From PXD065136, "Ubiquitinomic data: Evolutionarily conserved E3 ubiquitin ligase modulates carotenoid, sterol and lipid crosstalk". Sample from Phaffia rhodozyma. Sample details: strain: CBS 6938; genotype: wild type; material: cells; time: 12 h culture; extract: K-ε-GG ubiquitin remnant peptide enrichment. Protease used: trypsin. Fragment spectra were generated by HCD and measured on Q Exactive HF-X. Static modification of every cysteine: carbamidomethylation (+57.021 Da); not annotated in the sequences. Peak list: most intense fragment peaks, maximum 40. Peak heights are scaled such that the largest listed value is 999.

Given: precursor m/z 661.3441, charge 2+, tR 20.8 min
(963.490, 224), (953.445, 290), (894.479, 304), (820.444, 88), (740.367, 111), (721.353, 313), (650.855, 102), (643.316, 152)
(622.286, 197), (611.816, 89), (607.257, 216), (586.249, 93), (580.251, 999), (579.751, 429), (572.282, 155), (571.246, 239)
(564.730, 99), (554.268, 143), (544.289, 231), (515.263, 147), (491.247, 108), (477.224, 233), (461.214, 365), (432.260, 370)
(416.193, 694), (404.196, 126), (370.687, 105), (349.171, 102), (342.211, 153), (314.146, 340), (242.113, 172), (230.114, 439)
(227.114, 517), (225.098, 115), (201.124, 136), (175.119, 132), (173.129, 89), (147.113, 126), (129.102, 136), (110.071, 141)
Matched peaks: 147.113 (y1) | 349.171 (y3) | 491.247 (y5) | 622.286 (y6) | 721.353 (y7) | 963.490 (y8) | 129.102 (y1-H2O) | 242.113 (b3-H2O)
Peptide: ASTVK(gg)VMAASDK
Est. probability: 90%
PTMs: a diglycine remnant of ubiquitin on K5 | Chemical formula: C54H96N16O20S | Calculated monoisotopic mass: 1320.6708 Da | Error: +2.2 ppm | Intensity explained: 15% | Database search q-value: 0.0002 | Protein match: Translation initiation factor eIF2B subunit epsilon (A0A0F7SM96) | Protein positions: 625-636 | Taxon: Phaffia rhodozyma | Measured neutral mass: 1320.674 Da | Residues the ladder does not order: A1-V4, S10-D11